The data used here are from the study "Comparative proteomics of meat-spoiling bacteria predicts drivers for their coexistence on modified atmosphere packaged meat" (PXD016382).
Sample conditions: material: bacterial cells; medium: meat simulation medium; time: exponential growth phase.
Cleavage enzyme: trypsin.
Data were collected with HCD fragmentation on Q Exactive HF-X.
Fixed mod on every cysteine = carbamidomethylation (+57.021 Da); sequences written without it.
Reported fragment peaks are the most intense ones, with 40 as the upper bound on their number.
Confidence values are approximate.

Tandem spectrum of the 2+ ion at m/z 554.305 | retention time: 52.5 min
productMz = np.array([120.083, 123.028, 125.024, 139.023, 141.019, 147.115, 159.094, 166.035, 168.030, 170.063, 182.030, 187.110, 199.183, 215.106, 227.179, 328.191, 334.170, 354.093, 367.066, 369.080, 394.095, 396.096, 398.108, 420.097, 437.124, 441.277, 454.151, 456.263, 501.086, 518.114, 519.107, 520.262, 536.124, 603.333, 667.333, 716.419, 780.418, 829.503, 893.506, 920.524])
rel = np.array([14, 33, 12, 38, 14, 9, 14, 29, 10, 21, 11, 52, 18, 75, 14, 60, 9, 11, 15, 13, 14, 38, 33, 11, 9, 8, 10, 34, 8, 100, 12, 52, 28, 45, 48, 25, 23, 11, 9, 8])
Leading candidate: DVLLFPTM[Oxidation]R
Reliability: 99%
Elemental formula: C50H82N12O14S | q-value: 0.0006 | Observed mass: 1106.595 Da
Marked peaks: imm F at 120.083; a2 at 187.110; b2 at 215.106; b3 at 328.191; y5^2 at 334.170; b4 at 441.277; y4-CH4SO at 456.263; y4 at 520.262; y5-CH4SO at 603.333; y5 at 667.333; y6-CH4SO at 716.419; y6 at 780.418; y7-CH4SO at 829.503; y7 at 893.506